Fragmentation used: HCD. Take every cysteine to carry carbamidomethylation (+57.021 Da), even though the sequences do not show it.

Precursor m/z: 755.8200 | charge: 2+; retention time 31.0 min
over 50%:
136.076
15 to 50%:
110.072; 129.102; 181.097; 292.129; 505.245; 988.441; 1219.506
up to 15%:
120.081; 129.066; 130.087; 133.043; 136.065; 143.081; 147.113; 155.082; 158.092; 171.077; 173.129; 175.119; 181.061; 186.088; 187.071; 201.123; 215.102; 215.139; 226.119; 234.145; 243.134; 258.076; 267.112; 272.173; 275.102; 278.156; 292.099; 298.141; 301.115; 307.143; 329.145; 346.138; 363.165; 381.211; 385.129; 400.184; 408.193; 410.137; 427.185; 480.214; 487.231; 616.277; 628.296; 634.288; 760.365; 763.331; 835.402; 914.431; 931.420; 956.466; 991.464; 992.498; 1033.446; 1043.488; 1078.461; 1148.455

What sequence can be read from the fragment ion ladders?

At charge 2+, a precursor m/z of 755.8200 gives a neutral mass of 1509.625 Da.

y series, C-terminal residue first, counted from water plus a proton (19.018):
y1 147.113: +128.095 = K
y2 307.143: +160.030 = C(+57.02)
y3 408.193: +101.050 = T
y4 505.245: +97.052 = P
y5 634.288: +129.043 = E
y6 763.331: +129.043 = E
y8 931.420: +168.089 = a gap (could be A + P, in either order)
y9 988.441: +57.021 = G
y11 1219.506: +231.065 = a gap (could be A + C(+57.02), in either order)
MH+ exceeds the last y ion by 291.13, corresponding to a gap (could be Q + Y, in either order)

Take a proton (1.007) as the start and read the b series from the N-terminus:
b2 292.129: +291.122 = a gap (could be Q + Y, in either order)
b3 363.165: +71.036 = A

Given the precursor mass, the b ion at 363.165 and the y ion at 988.441 break bonds that are 160.03 apart: C(+57.02)

Putting the steps together: <291.122>ACG<168.089>EEPTCK. This is not a full sequence.

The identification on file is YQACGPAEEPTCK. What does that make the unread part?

YQ accounts for the 291.122 gap (calc. 291.122).
PA accounts for the 168.089 gap (calc. 168.090).
Its calculated mass is 1509.623 Da, and the precursor gives 1509.625.

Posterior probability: 0.99
Assignments: y1-H2O at 129.102, y1-NH3 at 130.087, immonium C(cam) at 133.043, immonium Y at 136.076, y1 at 147.113, GP internal at 155.082, GPA internal at 226.119, b2-NH3 at 275.102, b2 at 292.129, PAE internal at 298.141, y2 at 307.143, b3-NH3 at 346.138, b3 at 363.165, y3 at 408.193, PAEE internal at 427.185, y4-H2O at 487.231, y4 at 505.245, y5-H2O at 616.277, y5 at 634.288, y6 at 763.331, y8 at 931.420, y9 at 988.441, y11 at 1219.506